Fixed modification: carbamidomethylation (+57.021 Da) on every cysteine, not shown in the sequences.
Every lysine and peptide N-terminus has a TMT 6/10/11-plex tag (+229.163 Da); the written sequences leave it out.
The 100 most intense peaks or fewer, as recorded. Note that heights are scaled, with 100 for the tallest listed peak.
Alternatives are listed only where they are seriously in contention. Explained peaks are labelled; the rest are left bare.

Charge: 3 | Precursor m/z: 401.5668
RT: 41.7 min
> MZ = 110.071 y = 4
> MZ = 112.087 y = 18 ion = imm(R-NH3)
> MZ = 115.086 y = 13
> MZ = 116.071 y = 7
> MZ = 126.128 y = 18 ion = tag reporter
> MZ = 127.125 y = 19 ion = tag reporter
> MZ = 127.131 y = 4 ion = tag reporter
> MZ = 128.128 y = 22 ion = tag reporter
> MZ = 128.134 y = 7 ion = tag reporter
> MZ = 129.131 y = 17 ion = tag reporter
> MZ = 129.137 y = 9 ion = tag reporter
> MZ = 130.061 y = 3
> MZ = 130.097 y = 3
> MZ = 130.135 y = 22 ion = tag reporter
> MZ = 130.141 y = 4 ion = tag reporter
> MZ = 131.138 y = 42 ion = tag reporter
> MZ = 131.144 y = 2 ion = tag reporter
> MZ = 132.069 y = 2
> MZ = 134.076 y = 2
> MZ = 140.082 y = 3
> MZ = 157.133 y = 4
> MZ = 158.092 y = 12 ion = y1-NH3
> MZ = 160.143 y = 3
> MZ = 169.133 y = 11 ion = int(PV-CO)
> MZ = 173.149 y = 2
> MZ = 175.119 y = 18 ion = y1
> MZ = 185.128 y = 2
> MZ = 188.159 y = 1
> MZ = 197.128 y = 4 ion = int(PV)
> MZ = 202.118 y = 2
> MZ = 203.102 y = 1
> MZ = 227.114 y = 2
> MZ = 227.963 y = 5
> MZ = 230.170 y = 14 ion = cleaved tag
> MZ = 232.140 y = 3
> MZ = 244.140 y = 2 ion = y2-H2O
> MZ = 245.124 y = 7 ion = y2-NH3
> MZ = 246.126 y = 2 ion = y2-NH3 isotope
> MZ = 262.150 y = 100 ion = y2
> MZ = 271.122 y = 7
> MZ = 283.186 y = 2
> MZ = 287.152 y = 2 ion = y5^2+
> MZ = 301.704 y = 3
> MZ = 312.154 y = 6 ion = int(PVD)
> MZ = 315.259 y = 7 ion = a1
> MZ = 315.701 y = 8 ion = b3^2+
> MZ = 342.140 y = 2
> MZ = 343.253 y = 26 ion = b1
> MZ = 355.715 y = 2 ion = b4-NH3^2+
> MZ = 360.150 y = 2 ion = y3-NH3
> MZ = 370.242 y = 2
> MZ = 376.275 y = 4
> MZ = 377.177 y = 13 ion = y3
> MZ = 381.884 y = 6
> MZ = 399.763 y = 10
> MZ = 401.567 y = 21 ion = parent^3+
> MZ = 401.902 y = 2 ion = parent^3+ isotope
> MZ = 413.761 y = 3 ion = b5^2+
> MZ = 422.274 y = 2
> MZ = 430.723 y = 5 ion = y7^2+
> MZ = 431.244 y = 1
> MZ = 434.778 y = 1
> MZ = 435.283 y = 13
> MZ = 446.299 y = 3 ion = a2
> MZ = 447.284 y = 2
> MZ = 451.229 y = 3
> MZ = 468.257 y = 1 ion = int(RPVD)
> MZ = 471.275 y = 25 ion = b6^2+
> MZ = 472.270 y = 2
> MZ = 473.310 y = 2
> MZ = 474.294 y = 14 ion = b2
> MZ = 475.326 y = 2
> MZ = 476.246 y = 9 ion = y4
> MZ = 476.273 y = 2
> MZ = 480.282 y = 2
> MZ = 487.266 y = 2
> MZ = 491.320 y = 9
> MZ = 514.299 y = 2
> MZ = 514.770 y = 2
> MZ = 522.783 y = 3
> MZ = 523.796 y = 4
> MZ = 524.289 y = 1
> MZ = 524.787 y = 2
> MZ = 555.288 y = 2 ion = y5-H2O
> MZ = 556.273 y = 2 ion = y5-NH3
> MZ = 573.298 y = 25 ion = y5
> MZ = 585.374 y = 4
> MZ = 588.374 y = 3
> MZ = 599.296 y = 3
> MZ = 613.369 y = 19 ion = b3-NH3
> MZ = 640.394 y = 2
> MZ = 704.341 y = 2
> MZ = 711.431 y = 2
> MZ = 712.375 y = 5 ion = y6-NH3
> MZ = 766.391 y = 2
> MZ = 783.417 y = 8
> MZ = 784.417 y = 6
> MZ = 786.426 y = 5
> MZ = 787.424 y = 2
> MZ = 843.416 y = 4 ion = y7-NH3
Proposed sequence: LMRPVDSR [high]
Modifications: only the fixed ones; Molecular formula: C48[13C]4H92N15[15N]O14S; Precursor mass error: -1.5 ppm; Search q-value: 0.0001; Taxon: Drosophila melanogaster; Residues the ladder does not order: none

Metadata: Organism(s): Drosophila melanogaster. Sample details: material: embryos; time: 18-24 h after egg laying; extract: anti-HA immunoprecipitation; mixed conditions: BRWD3-HA IP and Oregon-R control IP, 3 replicates each. The proteins were cleaved with trypsin. Acquisition: HCD on Orbitrap Fusion.